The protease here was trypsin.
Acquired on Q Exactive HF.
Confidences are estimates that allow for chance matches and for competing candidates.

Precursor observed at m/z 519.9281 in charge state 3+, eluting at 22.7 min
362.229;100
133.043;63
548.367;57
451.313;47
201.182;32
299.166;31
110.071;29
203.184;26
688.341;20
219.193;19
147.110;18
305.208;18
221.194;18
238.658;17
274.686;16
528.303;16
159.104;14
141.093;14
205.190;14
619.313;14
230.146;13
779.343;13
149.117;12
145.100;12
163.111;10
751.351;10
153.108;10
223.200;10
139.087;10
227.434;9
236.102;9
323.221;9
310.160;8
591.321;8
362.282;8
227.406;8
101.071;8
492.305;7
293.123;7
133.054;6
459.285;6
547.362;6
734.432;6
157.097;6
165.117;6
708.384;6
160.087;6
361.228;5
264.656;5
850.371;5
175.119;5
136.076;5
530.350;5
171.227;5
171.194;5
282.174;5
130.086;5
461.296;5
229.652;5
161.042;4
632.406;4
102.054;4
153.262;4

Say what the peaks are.
| m/z | ion |
|---|---|
| 133.04 | imm C(cam) |
| 274.69 | y2²⁺ |
| 305.21 | cleaved tag |
| 362.23 | b1 |
| 451.31 | y1 |
| 459.29 | b2 |
| 548.37 | y2 |
| 591.32 | a3 |
| 619.31 | b3 |
| 751.35 | a4 |
| 779.34 | b4 |
| 850.37 | b5 |

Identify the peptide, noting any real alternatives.
(itraq8)-GPC(cam)C(cam)AC(cam)PK(itraq8) (99%)